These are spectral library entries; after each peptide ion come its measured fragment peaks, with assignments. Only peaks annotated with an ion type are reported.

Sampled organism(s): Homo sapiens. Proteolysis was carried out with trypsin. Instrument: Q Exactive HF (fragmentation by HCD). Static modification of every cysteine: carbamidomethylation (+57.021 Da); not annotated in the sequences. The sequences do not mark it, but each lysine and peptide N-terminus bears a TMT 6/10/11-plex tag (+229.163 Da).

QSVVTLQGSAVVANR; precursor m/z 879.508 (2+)
-----
112.087, 712 (immonium R-NH3)
158.092, 1214 (y1-NH3)
175.119, 4014 (y1)
230.170, 10000 (whole tag)
242.150, 633 (LQ internal)
272.135, 1140 (y2-NH3)
315.166, 576 (GSAV internal)
330.234, 3604 (a1)
343.172, 699 (y3-NH3)
358.228, 4834 (b1)
360.198, 1327 (y3)
417.265, 1759 (a2)
427.250, 720 (b2-H2O)
445.261, 7139 (b2)
459.267, 869 (y4)
516.334, 2756 (a3)
526.318, 1315 (b3-H2O)
544.329, 6182 (b3)
615.403, 681 (a4)
629.372, 520 (y6)
643.397, 4753 (b4)
726.435, 1813 (b5-H2O)
744.445, 4465 (b5)
773.427, 2063 (y8)
839.517, 893 (b6-H2O)
857.529, 2137 (b6)
870.994, 646 (parent-NH3²⁺)
883.472, 569 (y9-H2O)
901.484, 2349 (y9)
985.588, 1127 (b7)
1014.570, 2279 (y10)
1115.617, 3394 (y11)
1129.643, 595 (b9)
1182.667, 612 (b10-H2O)
1200.675, 570 (b10)
1214.684, 3074 (y12)
1299.739, 566 (b11)
1313.751, 984 (y13)
1400.785, 3074 (y14)
-----
Certainty: 99%

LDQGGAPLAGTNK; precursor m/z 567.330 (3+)
-----
141.066, 238 (GT-H2O internal)
159.076, 241 (GT internal)
183.149, 4192 (PL-CO internal)
211.144, 2076 (PL internal)
230.170, 8687 (whole tag)
282.181, 595 (APL internal)
315.259, 657 (a1)
315.692, 761 (y4-H2O²⁺)
343.254, 1108 (b1)
376.276, 4460 (y1)
430.286, 534 (a2)
458.281, 3303 (b2)
473.292, 857 (y2-NH3)
490.319, 2673 (y2)
558.345, 333 (a3)
586.339, 867 (b3)
591.367, 1080 (y3)
630.377, 1113 (y4-H2O)
643.361, 1530 (b4)
648.387, 3560 (y4)
672.387, 1089 (a5)
700.382, 8765 (b5)
701.415, 994 (y5-H2O)
719.425, 2932 (y5)
743.425, 5117 (a6)
771.419, 10000 (b6)
814.499, 233 (y6-H2O)
832.509, 587 (y6)
868.472, 292 (b7)
953.561, 298 (a8)
981.556, 417 (b8)
-----
Certainty: 99%